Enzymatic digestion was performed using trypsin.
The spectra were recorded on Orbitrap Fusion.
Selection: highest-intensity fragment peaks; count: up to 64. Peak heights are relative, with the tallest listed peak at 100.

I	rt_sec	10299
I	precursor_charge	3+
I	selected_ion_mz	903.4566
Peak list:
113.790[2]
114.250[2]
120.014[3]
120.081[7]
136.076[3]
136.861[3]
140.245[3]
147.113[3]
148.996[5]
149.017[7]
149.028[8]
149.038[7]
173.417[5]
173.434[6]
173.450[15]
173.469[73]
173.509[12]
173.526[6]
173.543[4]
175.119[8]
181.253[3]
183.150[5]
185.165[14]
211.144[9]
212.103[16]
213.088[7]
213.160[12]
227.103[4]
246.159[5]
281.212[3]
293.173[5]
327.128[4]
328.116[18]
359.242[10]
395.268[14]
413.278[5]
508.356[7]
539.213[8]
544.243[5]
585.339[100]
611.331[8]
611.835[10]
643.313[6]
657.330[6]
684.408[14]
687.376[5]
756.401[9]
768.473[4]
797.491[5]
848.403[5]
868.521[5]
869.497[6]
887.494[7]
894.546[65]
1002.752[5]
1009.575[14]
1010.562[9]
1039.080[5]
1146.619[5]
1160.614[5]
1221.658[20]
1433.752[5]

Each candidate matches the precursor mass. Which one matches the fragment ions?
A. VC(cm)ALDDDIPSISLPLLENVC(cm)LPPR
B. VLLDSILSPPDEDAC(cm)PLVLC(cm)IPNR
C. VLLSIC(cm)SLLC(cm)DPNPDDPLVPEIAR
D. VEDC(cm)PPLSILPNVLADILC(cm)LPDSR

Candidate C: VLLSIC(cm)SLLC(cm)DPNPDDPLVPEIAR. The b and y ion matches total 2 for A, 2 for B, 15 for C and 1 for D.

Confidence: secure
Peak annotations: 175.119 = y1 +R | 246.159 = y2 +A | 359.242 = y3 +I | 585.339 = y5 +PE | 293.173 = y5 2+ | 684.408 = y6 +V | 797.491 = y7 +L | 894.546 = y8 +P | 1009.575 = y9 +D | 1221.658 = y11 +PD | 611.331 = y11 2+ | 213.160 = b2 +VL | 413.278 = b4 +LS | 687.376 = b6 +IC(cm) | 887.494 = b8 +SL | 395.268 = b4-H2O | 508.356 = b5-H2O | 756.401 = b7-H2O | 185.165 = a2 | 183.150 = int. PL-CO | 211.144 = int. PL | 212.103 = int. PN | 213.088 = int. DP | 227.103 = int. PE | 328.116 = int. PDD | 539.213 = int. PNPDD | 611.835 = y11 2+ isotope